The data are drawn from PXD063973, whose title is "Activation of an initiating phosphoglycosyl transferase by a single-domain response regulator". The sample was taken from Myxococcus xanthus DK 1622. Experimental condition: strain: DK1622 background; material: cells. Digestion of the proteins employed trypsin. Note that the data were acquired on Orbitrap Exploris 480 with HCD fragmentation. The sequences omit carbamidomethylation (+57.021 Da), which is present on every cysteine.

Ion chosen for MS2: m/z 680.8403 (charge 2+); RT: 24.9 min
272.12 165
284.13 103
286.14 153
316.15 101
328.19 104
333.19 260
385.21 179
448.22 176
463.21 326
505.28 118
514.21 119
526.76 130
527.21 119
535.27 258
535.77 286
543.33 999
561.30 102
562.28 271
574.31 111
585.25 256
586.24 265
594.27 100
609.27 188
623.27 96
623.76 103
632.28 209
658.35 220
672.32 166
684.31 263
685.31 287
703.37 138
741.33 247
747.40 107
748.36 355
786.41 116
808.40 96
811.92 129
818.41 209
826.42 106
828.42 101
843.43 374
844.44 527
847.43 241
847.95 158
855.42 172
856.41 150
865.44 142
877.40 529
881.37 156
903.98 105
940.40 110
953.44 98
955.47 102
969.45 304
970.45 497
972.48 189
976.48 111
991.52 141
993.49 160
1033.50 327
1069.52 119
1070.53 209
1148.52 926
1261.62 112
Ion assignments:
463.21 → y4
562.28 → y5
748.36 → y6
877.40 → y7
976.48 → y8
1033.50 → y9
1148.52 → y10
1261.62 → y11
328.19 → b3
385.21 → b4
672.32 → precursor-NH3(2+)
272.12 → internal DGV
286.14 → internal LDG
Suggested sequence: VLDGVEWVNDSK, high, 99%
Formula: C60H93N15O21 | Theoretical neutral mass: 1359.6670 Da | Mass error: -0.7 ppm | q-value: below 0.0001 | Protein match: UDP-N-acetylmuramoylalanine--D-glutamate ligase (murD, Q1D0S8) | Position in protein: 327-338 | Protein's organism: Myxococcus xanthus | Neutral mass: 1359.666 Da
Apparently also in the isolation window: DFNHAVGLDPEGQDPLSAR, 3+, precursor 679.99. Ions: y3 333.19, b4 514.21, y5 543.33, y6 658.35, y7 786.41, y8 843.43, b9 969.45, y9 972.48, y10 1069.52